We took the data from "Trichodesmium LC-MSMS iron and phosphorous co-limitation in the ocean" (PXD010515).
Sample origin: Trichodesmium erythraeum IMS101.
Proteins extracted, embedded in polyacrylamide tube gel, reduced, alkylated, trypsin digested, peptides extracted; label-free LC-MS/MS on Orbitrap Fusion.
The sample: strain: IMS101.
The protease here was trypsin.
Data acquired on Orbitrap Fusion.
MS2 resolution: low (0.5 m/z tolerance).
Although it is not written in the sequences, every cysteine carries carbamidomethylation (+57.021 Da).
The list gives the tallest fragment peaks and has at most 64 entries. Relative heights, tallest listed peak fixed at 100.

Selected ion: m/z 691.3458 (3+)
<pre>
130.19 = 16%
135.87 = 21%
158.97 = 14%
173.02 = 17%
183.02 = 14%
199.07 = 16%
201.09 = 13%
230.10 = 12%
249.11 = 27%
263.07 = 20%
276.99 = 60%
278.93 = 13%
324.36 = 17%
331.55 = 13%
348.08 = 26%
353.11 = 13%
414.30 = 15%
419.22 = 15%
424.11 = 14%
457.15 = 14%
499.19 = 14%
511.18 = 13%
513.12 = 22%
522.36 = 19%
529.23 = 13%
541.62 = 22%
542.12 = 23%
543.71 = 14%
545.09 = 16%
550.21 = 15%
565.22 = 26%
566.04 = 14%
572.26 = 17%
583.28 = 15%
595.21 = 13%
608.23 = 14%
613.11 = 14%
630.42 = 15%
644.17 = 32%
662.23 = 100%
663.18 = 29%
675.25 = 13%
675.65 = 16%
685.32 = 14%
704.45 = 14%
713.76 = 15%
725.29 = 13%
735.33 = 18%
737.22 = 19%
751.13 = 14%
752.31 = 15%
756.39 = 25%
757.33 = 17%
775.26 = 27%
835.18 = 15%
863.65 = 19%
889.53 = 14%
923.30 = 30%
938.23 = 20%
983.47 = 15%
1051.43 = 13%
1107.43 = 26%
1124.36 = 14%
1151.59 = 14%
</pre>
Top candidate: AVTDSLGVYDFEIPPGTYK (90%)
Elemental formula: C96H142N20O31
Explained intensity: 23%
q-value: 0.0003
Source protein: Cna B-type (Tery_3498, Q10YT6)
Protein positions: 1352-1370
Taxon: Trichodesmium erythraeum
Observed mass: 2071.016 Da
Order taken from the database: A1-G7, V8-D10, F11-E12, P15-K19
Annotated peaks: 135.87 = imm. Y, 511.18 = b10++, 565.22 = y5, 644.17 = b7, 662.23 = y6, 663.18 = y6 isotope, 685.32 = p-H2O+++, 725.29 = b8-H2O, 775.26 = y7, 1051.43 = y9